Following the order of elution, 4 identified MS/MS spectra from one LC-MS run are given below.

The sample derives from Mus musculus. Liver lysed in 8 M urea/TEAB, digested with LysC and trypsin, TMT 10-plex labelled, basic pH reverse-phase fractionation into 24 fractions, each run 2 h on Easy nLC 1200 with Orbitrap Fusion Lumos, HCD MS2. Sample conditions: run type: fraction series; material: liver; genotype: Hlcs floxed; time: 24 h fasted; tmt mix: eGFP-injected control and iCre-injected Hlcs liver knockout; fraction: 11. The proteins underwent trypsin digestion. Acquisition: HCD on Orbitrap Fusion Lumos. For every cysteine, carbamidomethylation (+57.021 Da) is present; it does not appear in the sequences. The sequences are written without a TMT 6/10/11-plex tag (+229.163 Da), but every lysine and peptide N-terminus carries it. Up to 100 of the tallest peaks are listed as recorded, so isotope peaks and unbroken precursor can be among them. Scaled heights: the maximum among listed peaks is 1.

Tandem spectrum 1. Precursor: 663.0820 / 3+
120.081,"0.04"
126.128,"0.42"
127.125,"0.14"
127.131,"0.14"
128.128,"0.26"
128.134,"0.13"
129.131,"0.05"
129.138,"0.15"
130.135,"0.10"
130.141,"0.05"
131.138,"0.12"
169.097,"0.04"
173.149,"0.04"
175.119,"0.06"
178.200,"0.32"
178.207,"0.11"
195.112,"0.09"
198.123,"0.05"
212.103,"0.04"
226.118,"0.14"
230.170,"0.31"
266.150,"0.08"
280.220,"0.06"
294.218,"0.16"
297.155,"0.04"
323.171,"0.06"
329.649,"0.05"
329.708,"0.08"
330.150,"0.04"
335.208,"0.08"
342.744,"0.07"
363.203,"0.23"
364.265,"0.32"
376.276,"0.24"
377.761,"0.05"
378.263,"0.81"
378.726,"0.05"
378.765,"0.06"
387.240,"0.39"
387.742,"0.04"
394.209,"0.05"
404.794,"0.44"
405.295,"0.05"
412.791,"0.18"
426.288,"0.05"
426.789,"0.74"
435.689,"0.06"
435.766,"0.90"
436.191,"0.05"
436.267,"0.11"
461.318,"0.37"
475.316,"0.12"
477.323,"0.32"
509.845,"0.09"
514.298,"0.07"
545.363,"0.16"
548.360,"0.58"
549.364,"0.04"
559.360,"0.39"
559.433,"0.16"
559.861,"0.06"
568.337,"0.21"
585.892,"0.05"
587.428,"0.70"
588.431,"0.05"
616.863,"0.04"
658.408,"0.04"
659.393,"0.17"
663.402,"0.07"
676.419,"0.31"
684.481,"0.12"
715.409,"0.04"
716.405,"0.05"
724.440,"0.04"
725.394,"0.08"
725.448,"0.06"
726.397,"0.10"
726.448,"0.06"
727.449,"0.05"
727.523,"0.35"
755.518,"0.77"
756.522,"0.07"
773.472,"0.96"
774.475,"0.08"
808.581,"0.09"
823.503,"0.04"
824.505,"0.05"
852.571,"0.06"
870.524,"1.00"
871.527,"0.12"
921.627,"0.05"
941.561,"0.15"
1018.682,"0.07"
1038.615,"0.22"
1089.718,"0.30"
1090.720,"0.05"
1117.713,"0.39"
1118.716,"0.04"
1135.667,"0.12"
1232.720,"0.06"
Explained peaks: 376.276 -> y1+; 477.323 -> y2+; 548.360 -> y3+; 676.419 -> y4+; 773.472 -> y5+; 387.240 -> y5++; 870.524 -> y6+; 435.766 -> y6++; 941.561 -> y7+; 1038.615 -> y8+; 1135.667 -> y9+; 568.337 -> y9++; 1232.720 -> y10+; 616.863 -> y10++; 587.428 -> b1+; 294.218 -> b1++; 684.481 -> b2+; 342.744 -> b2++; 755.518 -> b3+; 378.263 -> b3++; 852.571 -> b4+; 426.789 -> b4++; 475.316 -> b5++; 1117.713 -> b7+; 559.360 -> b7++; 658.408 -> y4-H2O+; 659.393 -> y4-NH3+; 329.708 -> y4-H2O++; 378.726 -> y5-NH3++; 559.433 -> a1+; 727.523 -> a3+; 1089.718 -> a7+; 169.097 -> internal PA; 195.112 -> internal PP; 198.123 -> internal PQ-CO; 226.118 -> internal PQ; 266.150 -> internal PAP; 297.155 -> internal PQA; 323.171 -> internal PPQ; 363.203 -> internal PAPP; 394.209 -> internal APPQ; 230.170 -> cleaved tag; 126.128 -> tag reporter; 127.125 -> tag reporter; 127.131 -> tag reporter; 128.128 -> tag reporter; 128.134 -> tag reporter; 129.131 -> tag reporter; 129.138 -> tag reporter; 130.135 -> tag reporter; 130.141 -> tag reporter; 131.138 -> tag reporter; 378.765 -> b3++ 13C; 387.742 -> y5++ 13C; 436.267 -> y6++ 13C; 549.364 -> y3+ 13C; 559.861 -> b7++ 13C; 588.431 -> b1+ 13C; 756.522 -> b3+ 13C; 774.475 -> y5+ 13C; 871.527 -> y6+ 13C; 1090.720 -> a7+ 13C; 1118.716 -> b7+ 13C
Best match: KPAPPPAPPQATK, almost certain
Monoisotopic mass: 1986.2235 Da

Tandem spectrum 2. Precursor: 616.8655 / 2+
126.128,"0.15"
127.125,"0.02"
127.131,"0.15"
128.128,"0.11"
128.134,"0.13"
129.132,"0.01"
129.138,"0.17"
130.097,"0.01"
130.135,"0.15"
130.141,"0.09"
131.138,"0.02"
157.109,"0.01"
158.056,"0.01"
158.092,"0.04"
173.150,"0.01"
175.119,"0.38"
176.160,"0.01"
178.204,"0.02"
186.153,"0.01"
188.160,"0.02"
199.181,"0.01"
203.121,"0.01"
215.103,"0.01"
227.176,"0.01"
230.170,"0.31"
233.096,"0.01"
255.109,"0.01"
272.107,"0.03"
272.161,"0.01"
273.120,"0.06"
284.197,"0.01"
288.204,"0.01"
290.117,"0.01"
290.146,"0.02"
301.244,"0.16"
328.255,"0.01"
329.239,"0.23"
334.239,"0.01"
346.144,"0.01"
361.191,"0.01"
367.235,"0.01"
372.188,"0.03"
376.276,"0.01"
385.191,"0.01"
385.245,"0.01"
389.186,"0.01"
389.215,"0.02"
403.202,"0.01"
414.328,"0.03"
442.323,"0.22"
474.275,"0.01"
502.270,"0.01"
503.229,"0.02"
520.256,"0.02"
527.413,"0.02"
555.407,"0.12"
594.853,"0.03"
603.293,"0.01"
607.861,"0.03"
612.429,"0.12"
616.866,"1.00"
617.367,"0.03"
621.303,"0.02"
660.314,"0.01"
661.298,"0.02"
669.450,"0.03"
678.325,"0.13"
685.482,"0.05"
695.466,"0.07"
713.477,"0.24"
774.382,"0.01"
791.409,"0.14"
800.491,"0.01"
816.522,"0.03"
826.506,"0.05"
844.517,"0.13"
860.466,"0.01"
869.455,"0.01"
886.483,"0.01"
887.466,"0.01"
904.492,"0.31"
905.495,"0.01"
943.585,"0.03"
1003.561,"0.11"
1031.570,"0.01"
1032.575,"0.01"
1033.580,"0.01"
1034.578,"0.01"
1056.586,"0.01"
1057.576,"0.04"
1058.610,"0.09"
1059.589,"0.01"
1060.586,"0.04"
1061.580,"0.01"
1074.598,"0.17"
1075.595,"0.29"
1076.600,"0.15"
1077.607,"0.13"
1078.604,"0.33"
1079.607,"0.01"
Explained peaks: 175.119 -> y1+; 290.146 -> y2+; 389.215 -> y3+; 520.256 -> y4+; 621.303 -> y5+; 678.325 -> y6+; 791.409 -> y7+; 904.492 -> y8+; 329.239 -> b1+; 442.323 -> b2+; 555.407 -> b3+; 612.429 -> b4+; 713.477 -> b5+; 844.517 -> b6+; 943.585 -> b7+; 1058.610 -> b8+; 157.109 -> y1-H2O+; 158.092 -> y1-NH3+; 273.120 -> y2-NH3+; 372.188 -> y3-NH3+; 503.229 -> y4-NH3+; 603.293 -> y5-H2O+; 660.314 -> y6-H2O+; 661.298 -> y6-NH3+; 774.382 -> y7-NH3+; 886.483 -> y8-H2O+; 887.466 -> y8-NH3+; 695.466 -> b5-H2O+; 826.506 -> b6-H2O+; 301.244 -> a1+; 414.328 -> a2+; 527.413 -> a3+; 685.482 -> a5+; 816.522 -> a6+; 607.861 -> precursor-H2O++; 616.866 -> precursor++; 199.181 -> internal LI-CO; 215.103 -> internal VD; 227.176 -> internal LI; 233.096 -> internal TM; 272.107 -> internal GTM-H2O; 272.161 -> internal IGT; 284.197 -> internal LIG; 290.117 -> internal GTM; 346.144 -> internal MVD; 385.245 -> internal LIGT; 389.186 -> internal GTMV; 403.202 -> internal IGTM; 230.170 -> cleaved tag; 126.128 -> tag reporter; 127.125 -> tag reporter; 127.131 -> tag reporter; 128.128 -> tag reporter; 128.134 -> tag reporter; 129.132 -> tag reporter; 129.138 -> tag reporter; 130.135 -> tag reporter; 130.141 -> tag reporter; 131.138 -> tag reporter; 617.367 -> precursor++ 13C; 905.495 -> y8+ 13C
Best match: VLIGTMVDR, almost certain
Monoisotopic mass: 1231.7161 Da

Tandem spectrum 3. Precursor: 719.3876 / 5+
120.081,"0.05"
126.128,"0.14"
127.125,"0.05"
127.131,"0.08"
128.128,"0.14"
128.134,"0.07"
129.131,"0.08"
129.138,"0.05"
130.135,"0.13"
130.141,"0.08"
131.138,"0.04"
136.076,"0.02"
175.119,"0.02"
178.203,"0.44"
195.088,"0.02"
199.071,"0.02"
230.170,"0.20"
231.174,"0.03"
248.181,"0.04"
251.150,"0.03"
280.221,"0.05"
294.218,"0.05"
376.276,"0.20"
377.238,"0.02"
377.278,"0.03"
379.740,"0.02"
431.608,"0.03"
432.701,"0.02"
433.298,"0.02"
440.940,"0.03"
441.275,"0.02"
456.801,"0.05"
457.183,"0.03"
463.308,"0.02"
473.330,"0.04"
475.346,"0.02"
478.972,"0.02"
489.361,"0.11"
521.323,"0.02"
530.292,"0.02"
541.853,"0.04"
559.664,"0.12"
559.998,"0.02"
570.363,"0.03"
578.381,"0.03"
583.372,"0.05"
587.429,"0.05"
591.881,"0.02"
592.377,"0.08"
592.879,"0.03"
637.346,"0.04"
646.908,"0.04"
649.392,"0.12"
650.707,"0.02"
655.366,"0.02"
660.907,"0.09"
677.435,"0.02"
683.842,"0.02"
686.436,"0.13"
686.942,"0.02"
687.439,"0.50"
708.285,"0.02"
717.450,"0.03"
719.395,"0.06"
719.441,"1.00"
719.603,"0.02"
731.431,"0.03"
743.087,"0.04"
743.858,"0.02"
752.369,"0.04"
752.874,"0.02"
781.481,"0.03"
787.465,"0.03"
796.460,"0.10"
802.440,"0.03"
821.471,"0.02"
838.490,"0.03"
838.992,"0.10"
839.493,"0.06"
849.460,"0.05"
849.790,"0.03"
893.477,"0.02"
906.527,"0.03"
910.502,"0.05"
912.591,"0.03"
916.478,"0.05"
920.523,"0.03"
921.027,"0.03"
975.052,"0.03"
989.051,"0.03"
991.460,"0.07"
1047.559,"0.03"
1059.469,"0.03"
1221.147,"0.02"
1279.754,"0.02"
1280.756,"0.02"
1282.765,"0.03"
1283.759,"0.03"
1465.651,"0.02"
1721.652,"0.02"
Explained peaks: 376.276 -> y1+; 489.361 -> y2+; 649.392 -> y3+; 796.460 -> y4+; 910.502 -> y5+; 1047.559 -> y6+; 683.842 -> y9++; 752.369 -> y10++; 587.429 -> b1+; 294.218 -> b1++; 912.591 -> b4+; 456.801 -> b4++; 541.853 -> b6++; 592.377 -> b7++; 660.907 -> b8++; 440.940 -> b8+++; 717.450 -> b9++; 781.481 -> b10++; 521.323 -> b10+++; 838.992 -> b11++; 559.664 -> b11+++; 920.523 -> b12++; 989.051 -> b13++; 743.087 -> b15+++; 849.460 -> b18+++; 893.477 -> y5-NH3+; 743.858 -> y10-NH3++; 583.372 -> b7-H2O++; 457.183 -> internal HGFD; 120.081 -> imm(F); 136.076 -> imm(Y); 230.170 -> cleaved tag; 126.128 -> tag reporter; 127.125 -> tag reporter; 127.131 -> tag reporter; 128.128 -> tag reporter; 128.134 -> tag reporter; 129.131 -> tag reporter; 129.138 -> tag reporter; 130.135 -> tag reporter; 130.141 -> tag reporter; 131.138 -> tag reporter; 231.174 -> cleaved tag 13C; 377.278 -> y1+ 13C; 441.275 -> b8+++ 13C; 559.998 -> b11+++ 13C; 592.879 -> b7++ 13C; 752.874 -> y10++ 13C; 839.493 -> b11++ 13C; 849.790 -> b18+++ 13C; 921.027 -> b12++ 13C
Best match: KPVELGTHLQDYHIHGFDHNFCLK, almost certain
Monoisotopic mass: 3591.9018 Da

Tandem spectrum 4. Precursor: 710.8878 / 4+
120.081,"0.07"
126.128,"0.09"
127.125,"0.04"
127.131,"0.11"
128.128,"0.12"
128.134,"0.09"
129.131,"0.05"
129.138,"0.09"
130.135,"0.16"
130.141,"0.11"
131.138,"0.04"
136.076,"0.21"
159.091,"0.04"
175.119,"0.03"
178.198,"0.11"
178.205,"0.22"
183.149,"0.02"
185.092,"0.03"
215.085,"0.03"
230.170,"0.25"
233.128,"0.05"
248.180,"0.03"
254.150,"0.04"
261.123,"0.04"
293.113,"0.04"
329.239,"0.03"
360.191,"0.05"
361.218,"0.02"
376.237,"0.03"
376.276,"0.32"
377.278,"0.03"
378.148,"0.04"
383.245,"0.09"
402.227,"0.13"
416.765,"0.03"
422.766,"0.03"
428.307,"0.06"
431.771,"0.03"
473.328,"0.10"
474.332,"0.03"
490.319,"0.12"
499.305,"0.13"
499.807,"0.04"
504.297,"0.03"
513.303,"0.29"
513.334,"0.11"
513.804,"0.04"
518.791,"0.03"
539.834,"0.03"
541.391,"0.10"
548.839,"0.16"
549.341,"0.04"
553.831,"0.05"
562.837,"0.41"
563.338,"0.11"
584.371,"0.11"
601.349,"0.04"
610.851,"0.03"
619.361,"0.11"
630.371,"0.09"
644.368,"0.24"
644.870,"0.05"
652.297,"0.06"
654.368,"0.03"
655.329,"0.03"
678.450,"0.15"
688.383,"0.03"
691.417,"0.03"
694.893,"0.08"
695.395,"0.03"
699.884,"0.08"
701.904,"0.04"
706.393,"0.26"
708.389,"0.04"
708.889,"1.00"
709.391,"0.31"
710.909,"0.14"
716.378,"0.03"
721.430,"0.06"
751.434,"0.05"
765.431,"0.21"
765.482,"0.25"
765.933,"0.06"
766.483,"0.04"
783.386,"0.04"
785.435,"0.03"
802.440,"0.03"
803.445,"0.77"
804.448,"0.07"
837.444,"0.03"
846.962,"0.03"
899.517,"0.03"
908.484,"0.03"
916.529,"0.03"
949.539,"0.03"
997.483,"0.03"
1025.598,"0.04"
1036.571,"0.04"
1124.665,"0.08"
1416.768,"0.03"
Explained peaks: 376.276 -> y1+; 490.319 -> y2+; 619.361 -> y3+; 706.393 -> y4+; 803.445 -> y5+; 402.227 -> y5++; 916.529 -> y6+; 329.239 -> b1+; 428.307 -> b2+; 541.391 -> b3+; 678.450 -> b4+; 765.482 -> b5+; 383.245 -> b5++; 431.771 -> b6++; 1025.598 -> b7+; 513.303 -> b7++; 1124.665 -> b8+; 562.837 -> b8++; 644.368 -> b9++; 1416.768 -> b10+; 708.889 -> b10++; 765.431 -> b11++; 846.962 -> b12++; 601.349 -> y3-H2O+; 688.383 -> y4-H2O+; 785.435 -> y5-H2O+; 422.766 -> b6-H2O++; 504.297 -> b7-H2O++; 553.831 -> b8-H2O++; 699.884 -> b10-H2O++; 185.092 -> internal SP; 233.128 -> internal PY-CO; 261.123 -> internal PY; 293.113 -> internal YE; 360.191 -> internal PYV; 652.297 -> internal PYVYE; 136.076 -> imm(Y); 230.170 -> cleaved tag; 126.128 -> tag reporter; 127.125 -> tag reporter; 127.131 -> tag reporter; 128.128 -> tag reporter; 128.134 -> tag reporter; 129.131 -> tag reporter; 129.138 -> tag reporter; 130.135 -> tag reporter; 130.141 -> tag reporter; 131.138 -> tag reporter; 377.278 -> y1+ 13C; 513.804 -> b7++ 13C; 563.338 -> b8++ 13C; 644.870 -> b9++ 13C; 709.391 -> b10++ 13C; 765.933 -> b11++ 13C; 766.483 -> b5+ 13C; 804.448 -> y5+ 13C
Best match: VVIHSPYVYEIYMTLPSENK, almost certain
Monoisotopic mass: 2839.5236 Da